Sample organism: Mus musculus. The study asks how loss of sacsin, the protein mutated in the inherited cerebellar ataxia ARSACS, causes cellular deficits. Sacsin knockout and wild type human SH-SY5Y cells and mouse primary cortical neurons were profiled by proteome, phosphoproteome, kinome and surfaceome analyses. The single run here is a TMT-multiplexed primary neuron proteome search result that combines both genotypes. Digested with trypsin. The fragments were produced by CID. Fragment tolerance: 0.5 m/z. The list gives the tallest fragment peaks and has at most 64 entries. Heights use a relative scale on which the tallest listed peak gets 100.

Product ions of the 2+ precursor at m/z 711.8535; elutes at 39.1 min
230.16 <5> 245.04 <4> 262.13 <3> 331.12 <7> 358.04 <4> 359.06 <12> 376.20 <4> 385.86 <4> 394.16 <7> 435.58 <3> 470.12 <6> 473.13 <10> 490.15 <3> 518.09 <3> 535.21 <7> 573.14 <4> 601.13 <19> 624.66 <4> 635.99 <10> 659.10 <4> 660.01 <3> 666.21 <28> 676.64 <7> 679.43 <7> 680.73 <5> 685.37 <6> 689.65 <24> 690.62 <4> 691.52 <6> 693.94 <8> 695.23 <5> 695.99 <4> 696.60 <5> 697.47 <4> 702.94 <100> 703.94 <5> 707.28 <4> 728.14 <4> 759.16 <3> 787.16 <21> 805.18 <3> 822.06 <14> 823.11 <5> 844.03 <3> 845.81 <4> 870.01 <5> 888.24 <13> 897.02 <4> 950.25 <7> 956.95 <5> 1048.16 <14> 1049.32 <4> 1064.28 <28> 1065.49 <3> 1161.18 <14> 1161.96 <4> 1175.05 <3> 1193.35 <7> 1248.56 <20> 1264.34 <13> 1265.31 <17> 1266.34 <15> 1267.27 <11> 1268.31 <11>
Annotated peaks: 262.13 -> y2 +SR | 535.21 -> y4 +C(cam)I | 635.99 -> y5 +T | 822.06 -> y6 +W | 950.25 -> y7 +Q | 1064.28 -> y8 +N | 359.06 -> b1 +(tmt)-E | 473.13 -> b2 +N | 601.13 -> b3 +Q | 787.16 -> b4 +W | 888.24 -> b5 +T | 1048.16 -> b6 +C(cam) | 1161.18 -> b7 +I | 1248.56 -> b8 +S | 245.04 -> y2-NH3 | 358.04 -> y3-NH3 | 518.09 -> y4-NH3 | 805.18 -> y6-NH3 | 331.12 -> a1 | 573.14 -> a3 | 759.16 -> a4 | 702.94 -> precursor-H2O 2+ | 823.11 -> y6 M+1 | 1049.32 -> b6 M+1
Call: (tmt)-ENQWTC(cam)ISR
Certainty: 99%
Modifications: a TMT 6/10/11-plex tag on the N-terminus and carbamidomethylation on C6
Error: +0.0 ppm
Share of listed intensity explained: 55%
Residues the ladder does not order: none